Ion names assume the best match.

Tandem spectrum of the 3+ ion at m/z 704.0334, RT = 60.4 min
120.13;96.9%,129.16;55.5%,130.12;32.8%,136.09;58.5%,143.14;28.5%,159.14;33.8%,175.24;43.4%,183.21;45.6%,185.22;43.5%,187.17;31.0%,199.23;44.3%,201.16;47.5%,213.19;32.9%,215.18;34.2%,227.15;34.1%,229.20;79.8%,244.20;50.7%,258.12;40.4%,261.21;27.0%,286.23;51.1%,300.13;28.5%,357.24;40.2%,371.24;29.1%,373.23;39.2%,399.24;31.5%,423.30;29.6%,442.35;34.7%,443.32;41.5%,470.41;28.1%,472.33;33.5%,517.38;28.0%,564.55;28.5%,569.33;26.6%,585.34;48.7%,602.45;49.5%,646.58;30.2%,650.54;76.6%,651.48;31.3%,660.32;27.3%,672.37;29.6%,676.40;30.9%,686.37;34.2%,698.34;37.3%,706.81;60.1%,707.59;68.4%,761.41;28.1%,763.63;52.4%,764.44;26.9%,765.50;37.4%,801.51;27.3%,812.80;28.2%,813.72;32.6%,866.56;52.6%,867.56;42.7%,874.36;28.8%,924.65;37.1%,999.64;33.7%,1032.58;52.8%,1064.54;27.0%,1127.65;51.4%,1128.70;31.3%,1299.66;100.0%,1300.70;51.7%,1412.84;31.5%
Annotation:
175.24  y1
602.45  y5
765.50  y6
866.56  y7
1127.65  y10
564.55  y10++
1299.66  y12
650.54  y12++
1412.84  y13
706.81  y13++
763.63  y14++
812.80  y15++
229.20  b2
300.13  b3
357.24  b4
585.34  b6
201.16  a2
120.13  immonium F
136.09  immonium Y
1128.70  y10 13C
1300.70  y12 13C
Best hit: LDAGEVIIGDGGFTYGLEKR (high)
Mods: none
Molecular formula: C94H148N24O31
Theoretical neutral mass: 2109.0742 Da
Bond coverage: 12 of 19
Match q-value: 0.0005
Residues the ladder does not order: L1-D2, G9-D10, G11-F13, G16-K19

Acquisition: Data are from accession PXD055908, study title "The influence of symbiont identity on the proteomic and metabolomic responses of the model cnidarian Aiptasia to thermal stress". Source species: Exaiptasia diaphana. Proteins were cut into peptides with trypsin. Acquired on Orbitrap Fusion Lumos with HCD. Fragment tolerance: 0.5 m/z.